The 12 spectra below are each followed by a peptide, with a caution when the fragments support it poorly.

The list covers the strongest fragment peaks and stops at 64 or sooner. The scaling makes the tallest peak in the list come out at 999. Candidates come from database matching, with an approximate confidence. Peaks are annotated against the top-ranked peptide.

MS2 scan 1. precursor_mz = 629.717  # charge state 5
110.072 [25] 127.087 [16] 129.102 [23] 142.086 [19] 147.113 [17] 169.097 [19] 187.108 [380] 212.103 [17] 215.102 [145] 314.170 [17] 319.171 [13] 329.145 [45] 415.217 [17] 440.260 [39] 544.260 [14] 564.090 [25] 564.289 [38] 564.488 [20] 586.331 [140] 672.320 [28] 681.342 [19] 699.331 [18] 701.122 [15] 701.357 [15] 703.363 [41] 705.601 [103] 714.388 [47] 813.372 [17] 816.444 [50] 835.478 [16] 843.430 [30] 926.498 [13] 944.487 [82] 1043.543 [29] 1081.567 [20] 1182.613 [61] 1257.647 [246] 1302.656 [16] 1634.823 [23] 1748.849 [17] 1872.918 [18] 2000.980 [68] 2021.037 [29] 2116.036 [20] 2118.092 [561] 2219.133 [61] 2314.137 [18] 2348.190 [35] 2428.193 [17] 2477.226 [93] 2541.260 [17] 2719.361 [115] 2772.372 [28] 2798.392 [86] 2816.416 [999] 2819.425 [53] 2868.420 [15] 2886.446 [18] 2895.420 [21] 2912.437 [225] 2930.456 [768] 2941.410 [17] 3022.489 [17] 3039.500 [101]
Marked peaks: y26 at 2816.42, y27 at 2930.46, y19 at 2118.09, a2 at 187.11, y27-H2O at 2912.44, b2 at 215.10, y25 at 2719.36, y22 at 2477.23, y26-H2O at 2798.39, y20 at 2219.13, y10 at 1182.61, y7 at 816.44, b3 at 329.15, y6 at 703.36, y26^5 isotope at 564.29, y21 at 2348.19, y18 at 2021.04, Imm-H at 110.07, y26^5 at 564.09, y1-H2O at 129.10, y26^5 2nd isotope at 564.49, y9 at 1081.57, internal-PA at 169.10, internal-LAE at 314.17, internal-NP at 212.10, y1 at 147.11, y8-H2O at 926.50
Hits:
1) DVNPGGKEETPGQRPAVTETHQLAELNEK [99%]

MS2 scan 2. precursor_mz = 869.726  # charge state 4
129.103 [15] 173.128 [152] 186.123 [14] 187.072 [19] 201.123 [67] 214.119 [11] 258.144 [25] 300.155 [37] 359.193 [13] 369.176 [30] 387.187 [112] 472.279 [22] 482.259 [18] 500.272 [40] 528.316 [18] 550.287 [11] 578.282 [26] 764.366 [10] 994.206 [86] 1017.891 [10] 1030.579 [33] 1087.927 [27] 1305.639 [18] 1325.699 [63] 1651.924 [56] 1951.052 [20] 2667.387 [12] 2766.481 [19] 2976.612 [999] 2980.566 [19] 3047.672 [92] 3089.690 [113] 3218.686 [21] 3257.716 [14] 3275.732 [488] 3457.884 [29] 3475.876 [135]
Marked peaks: y27 at 2976.61, y30 at 3275.73, a2 at 173.13, prec at 3475.88, y28 at 3089.69, b4 at 387.19, b2 at 201.12, y12 at 1325.70, b5 at 500.27, internal-LGE at 300.16, y28+++ at 1030.58, b4-H2O at 369.18, b3 at 258.14, a5 at 472.28, y25 at 2766.48, internal-GE at 187.07, b5-H2O at 482.26, y5 at 528.32, y1-H2O at 129.10, y30-H2O at 3257.72, a4 at 359.19, y24 at 2667.39
Hits:
1) SLGEIPIVESEIKKEAGELKPEEEITVGPVQK [90%]

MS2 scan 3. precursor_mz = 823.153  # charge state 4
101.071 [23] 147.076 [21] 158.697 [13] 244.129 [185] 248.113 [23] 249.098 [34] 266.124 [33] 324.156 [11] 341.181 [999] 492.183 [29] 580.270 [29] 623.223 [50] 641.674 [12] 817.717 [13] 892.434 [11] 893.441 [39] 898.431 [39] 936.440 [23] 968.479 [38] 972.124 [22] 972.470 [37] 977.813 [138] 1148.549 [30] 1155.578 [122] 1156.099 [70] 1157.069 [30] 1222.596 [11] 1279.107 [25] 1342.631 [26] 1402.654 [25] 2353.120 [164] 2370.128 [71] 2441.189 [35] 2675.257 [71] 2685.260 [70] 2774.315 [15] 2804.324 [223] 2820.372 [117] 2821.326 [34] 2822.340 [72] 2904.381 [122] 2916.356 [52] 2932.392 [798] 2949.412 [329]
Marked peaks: y3 at 341.18, b27-NH3 at 2932.39, b27 at 2949.41, b26-NH3 at 2804.32, y2 at 244.13, b22-NH3 at 2353.12, b22 at 2370.13, b5-NH3 at 623.22, b25+++ at 898.43, b2-NH3 at 249.10, b2 at 266.12, b21-NH3++ at 1148.55, b21++ at 1157.07, b4-NH3 at 492.18, y5-NH3 at 580.27, b2-H2O at 248.11, a1 at 101.07, y1 at 147.08, y3-NH3 at 324.16
Hits:
1) QHQDMPAPRPPGPRPAPPQQEGPPEQQPPQ [90%]

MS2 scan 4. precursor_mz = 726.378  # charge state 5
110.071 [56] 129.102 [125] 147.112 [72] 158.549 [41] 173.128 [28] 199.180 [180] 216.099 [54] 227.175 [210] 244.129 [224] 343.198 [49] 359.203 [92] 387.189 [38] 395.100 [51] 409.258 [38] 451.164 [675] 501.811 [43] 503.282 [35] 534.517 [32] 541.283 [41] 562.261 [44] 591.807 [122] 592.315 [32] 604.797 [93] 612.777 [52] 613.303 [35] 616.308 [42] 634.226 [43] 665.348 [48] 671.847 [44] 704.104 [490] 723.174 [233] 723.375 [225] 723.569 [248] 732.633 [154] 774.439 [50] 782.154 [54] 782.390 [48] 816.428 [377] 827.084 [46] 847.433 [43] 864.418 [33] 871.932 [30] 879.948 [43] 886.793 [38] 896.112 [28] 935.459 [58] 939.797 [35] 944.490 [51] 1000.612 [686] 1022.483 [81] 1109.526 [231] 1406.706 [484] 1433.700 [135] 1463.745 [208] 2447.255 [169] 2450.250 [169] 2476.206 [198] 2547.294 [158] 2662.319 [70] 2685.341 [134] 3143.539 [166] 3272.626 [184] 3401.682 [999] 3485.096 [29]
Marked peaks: y31 at 3401.68, b26++ at 1406.71, b2 at 227.18, y30 at 3272.63, a2 at 199.18, b24 at 2547.29, y1-H2O at 129.10, y10++ at 591.81, y1 at 147.11, y24 at 2662.32, Imm-H at 110.07, y8 at 944.49, internal-KDV at 343.20, y9++ at 541.28, internal-KEE at 387.19, y4 at 503.28
Hits:
1) LLEKDVNPGGKEETPGQRPAVTETHQLAELNEK [90%]

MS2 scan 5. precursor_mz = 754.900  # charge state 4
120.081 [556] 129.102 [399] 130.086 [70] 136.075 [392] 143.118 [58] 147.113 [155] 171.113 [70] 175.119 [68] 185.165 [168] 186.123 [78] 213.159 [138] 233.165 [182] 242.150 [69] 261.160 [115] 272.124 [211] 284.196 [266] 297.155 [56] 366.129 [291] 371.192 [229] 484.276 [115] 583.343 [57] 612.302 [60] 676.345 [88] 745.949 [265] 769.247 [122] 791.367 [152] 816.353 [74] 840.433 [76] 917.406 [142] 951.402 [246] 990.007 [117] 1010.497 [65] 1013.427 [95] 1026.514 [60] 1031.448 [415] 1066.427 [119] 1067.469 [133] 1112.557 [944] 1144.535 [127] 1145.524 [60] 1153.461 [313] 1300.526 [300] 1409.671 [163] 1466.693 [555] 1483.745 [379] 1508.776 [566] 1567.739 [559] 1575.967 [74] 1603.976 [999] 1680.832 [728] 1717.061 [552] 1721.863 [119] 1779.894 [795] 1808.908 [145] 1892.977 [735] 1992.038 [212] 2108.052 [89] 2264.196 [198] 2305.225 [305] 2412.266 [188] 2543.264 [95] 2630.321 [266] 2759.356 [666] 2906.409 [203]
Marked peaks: b16 at 1603.98, Imm-F at 120.08, b17 at 1717.06, y1-H2O at 129.10, y10 at 1153.46, y11 at 1300.53, b15++ at 745.95, y8 at 951.40, y1 at 147.11, y7 at 791.37, y9 at 1066.43, y6 at 676.35, b2 at 171.11, y1-NH3 at 130.09, a2 at 143.12
Hits:
1) GIKPVTLELGGKSPLIIFSDC[Carbamidomethyl]DMNNAVK [90%]

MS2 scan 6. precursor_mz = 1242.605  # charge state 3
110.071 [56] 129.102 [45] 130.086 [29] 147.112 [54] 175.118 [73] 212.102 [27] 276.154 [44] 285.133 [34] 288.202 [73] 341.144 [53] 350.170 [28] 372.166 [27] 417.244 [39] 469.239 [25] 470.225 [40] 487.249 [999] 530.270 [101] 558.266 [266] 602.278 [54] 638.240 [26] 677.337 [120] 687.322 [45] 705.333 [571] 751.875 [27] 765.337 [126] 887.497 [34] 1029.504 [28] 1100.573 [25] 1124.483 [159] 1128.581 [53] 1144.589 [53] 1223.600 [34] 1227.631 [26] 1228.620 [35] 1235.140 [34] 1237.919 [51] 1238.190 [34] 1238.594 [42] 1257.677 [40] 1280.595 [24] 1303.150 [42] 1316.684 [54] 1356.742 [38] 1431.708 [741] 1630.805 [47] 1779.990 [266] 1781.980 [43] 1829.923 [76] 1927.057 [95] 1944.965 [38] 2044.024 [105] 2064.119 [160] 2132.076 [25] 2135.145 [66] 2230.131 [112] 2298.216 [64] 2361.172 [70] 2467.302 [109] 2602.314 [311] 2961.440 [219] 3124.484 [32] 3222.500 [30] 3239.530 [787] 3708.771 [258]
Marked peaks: y4 at 487.25, b29 at 3239.53, b12 at 1431.71, b24 at 2602.31, b27 at 2961.44, y9 at 1124.48, y6 at 765.34, b21 at 2230.13, b19 at 2044.02, b22 at 2361.17, b11 at 1316.68, y1 at 147.11, y5 at 602.28, internal-PNE at 341.14, b15 at 1630.81, y1-H2O at 129.10, y2 at 276.15, y4-NH3 at 470.23, b18 at 1944.97, b23-H2O++ at 1228.62, b29-NH3 at 3222.50, y1-NH3 at 130.09, b13++ at 751.88, internal-PN at 212.10, internal-PFDYD at 638.24, y4-H2O at 469.24
Hits:
1) RYC[Carbamidomethyl]VRPNSGIIDAGASINVSVMLQPFDYDPNEK [90%]

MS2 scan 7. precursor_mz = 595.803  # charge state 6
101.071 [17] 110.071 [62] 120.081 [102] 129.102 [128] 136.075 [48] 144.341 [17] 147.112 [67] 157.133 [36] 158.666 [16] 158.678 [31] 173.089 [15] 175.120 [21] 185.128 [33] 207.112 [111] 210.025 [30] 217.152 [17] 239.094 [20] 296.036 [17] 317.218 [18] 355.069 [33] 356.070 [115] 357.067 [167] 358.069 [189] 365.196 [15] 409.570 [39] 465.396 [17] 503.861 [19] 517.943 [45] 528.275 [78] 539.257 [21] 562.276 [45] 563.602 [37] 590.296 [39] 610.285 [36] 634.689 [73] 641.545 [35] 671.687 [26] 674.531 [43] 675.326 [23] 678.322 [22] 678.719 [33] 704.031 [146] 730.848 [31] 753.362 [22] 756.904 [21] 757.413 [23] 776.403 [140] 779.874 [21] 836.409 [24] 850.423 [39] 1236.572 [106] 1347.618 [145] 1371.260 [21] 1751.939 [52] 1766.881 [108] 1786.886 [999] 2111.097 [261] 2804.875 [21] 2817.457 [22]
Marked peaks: y19+++ at 704.03, b12 at 1347.62, y1-H2O at 129.10, Imm-F at 120.08, y1 at 147.11, Imm-H at 110.07, y16-NH3 at 1751.94, y8 at 850.42, a2 at 157.13, b11++ at 610.29, b2 at 185.13, b13++ at 730.85, y18+++ at 671.69, b25 at 2817.46, y14++ at 756.90, y3 at 317.22, Imm-Q at 101.07
Hits:
1) ALEHVDGTHVC[Carbamidomethyl]QLPEDQKGNIHLKPSFSDGLK [90%]

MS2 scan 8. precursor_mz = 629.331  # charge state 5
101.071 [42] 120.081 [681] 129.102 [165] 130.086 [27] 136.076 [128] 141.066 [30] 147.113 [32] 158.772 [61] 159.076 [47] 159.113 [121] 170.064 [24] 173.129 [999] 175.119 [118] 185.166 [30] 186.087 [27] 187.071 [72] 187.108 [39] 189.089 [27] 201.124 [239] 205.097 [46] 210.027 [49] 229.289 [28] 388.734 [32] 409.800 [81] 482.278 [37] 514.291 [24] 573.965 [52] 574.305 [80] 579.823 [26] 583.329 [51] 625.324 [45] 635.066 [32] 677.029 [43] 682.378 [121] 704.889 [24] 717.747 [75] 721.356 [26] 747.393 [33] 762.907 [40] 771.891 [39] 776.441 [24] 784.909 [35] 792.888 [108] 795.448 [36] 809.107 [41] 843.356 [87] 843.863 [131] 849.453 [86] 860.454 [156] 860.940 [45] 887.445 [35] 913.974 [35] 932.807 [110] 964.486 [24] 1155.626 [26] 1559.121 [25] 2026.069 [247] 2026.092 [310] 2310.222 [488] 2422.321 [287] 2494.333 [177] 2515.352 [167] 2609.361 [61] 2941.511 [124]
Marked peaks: a2 at 173.13, Imm-F at 120.08, y22 at 2310.22, y19 at 2026.09, b2 at 201.12, y24 at 2494.33, internal-VS-CO at 159.11, y1 at 175.12, internal-GE at 187.07, y25 at 2609.36, y5 at 583.33, internal-TG at 159.08, internal-FG at 205.10, Imm-Q at 101.07, internal-VS at 187.11, y4 at 482.28, y15++ at 784.91, internal-TG-H2O at 141.07, internal-AN at 186.09, y22++ at 1155.63
Hits:
1) SIFGEDALANVSIEKPIHQGPDAAVTGHIR [90%]

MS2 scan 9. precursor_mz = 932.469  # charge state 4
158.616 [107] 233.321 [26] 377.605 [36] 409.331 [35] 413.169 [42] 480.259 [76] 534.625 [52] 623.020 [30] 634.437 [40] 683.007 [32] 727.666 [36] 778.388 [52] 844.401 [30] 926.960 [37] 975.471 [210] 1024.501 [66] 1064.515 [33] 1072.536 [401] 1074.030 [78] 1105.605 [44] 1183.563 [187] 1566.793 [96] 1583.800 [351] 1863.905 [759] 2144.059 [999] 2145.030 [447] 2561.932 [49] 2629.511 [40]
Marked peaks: b21 at 2144.06, b21++ at 1072.54, y15 at 1583.80, y15-NH3 at 1566.79
Hits:
1) SSWLMTSKPSALAQETSLGAPEPLSGEQLVGSPQDK [45%]
2) something unlisted [55%]

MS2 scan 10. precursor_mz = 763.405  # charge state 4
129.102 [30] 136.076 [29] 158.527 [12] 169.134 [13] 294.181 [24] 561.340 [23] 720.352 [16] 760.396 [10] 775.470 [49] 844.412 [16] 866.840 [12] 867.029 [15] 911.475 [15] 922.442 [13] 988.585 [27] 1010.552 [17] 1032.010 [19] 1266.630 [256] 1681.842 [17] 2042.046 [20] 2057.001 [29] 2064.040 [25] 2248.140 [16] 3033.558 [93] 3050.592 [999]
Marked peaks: prec at 3050.59, y7 at 775.47, y1-H2O at 129.10, Imm-Y at 136.08, y9 at 988.59, y2 at 294.18, y5 at 561.34, b19++ at 1032.01, b9 at 1010.55, b8 at 911.48
Hits:
1) [Acetyl]-AC[Carbamidomethyl]ARPLISVYSEKGESSGKNVTLPAVFK [60%]
2) something unlisted [40%]

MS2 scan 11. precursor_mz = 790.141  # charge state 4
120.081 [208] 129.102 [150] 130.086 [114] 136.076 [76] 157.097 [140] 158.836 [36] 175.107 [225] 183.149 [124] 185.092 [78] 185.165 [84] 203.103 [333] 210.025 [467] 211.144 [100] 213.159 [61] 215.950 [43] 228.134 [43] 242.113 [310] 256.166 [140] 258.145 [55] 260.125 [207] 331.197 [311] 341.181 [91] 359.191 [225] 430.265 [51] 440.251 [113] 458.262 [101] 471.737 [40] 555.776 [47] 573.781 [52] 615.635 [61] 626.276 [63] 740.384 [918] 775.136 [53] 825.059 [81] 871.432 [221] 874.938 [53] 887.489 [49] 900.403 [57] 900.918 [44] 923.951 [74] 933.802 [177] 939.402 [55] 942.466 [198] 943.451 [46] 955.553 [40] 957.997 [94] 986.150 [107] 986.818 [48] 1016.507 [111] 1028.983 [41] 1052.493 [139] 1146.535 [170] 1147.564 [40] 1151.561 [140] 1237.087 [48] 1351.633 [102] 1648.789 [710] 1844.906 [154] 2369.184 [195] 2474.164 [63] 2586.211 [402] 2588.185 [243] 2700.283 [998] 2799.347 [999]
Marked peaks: y26 at 2799.35, y25 at 2700.28, y6 at 740.38, y14 at 1648.79, b2 at 203.10, a4 at 331.20, b3-H2O at 242.11, b4 at 359.19, a2 at 175.11, y7 at 871.43, Imm-F at 120.08, b3 at 260.13, y8 at 942.47, y26+++ at 933.80, y10 at 1146.54, internal-GV-CO at 129.10, internal-GV at 157.10, internal-GVV at 256.17, internal-PI-CO at 183.15, b5-H2O at 440.25, b5 at 458.26, internal-PI at 211.14, b4-H2O at 341.18, internal-VL-CO at 185.17, b2-H2O at 185.09, Imm-Y at 136.08, internal-VL at 213.16, internal-TGV at 258.15, y10++ at 573.78, a5 at 430.27, y8++ at 471.74
Hits:
1) TTGVVLDSGDGVTHAVPIYEGFAMPHSIMR [90%]

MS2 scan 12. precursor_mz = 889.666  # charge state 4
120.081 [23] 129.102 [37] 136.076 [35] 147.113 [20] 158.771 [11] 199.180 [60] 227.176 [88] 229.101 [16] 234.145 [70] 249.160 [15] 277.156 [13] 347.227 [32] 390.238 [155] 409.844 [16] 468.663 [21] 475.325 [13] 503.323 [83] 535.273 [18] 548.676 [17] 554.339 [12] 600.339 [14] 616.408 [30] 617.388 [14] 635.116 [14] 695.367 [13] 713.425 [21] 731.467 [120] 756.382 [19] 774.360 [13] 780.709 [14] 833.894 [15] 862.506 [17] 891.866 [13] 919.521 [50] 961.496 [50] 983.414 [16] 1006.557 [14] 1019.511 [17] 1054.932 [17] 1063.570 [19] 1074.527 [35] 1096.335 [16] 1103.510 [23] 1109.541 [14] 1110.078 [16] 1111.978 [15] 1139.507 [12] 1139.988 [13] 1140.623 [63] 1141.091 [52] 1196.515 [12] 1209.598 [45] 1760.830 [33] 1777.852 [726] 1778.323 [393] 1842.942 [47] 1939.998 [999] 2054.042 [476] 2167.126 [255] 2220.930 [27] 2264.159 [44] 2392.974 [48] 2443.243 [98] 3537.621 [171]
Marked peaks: prec++ at 1778.32, y7 at 731.47, y25-NH3 at 2443.24, y2 at 234.15, y9 at 919.52, y1-H2O at 129.10, y3 at 347.23, b18 at 2220.93, Imm-F at 120.08, b7++ at 468.66, y1 at 147.11, y11 at 1063.57, b8++ at 548.68, y8 at 862.51, b8 at 1096.34, y23++ at 1110.08, y10 at 1006.56, b14++ at 891.87, b19++ at 1139.51, b21++ at 1196.52
Hits:
1) KEC[Carbamidomethyl]ENC[Carbamidomethyl]DC[Carbamidomethyl]LQGFQLTHSLGGGTGSGMGTLLISK [90%]

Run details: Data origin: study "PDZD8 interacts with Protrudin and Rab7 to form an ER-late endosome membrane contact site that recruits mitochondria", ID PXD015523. Taxon: Homo sapiens. The proteins were cleaved with trypsin. Note that the instrument was Q Exactive Plus. Peaks come from MaxQuant's processed lists, in which most multiply charged fragments are given as 1+.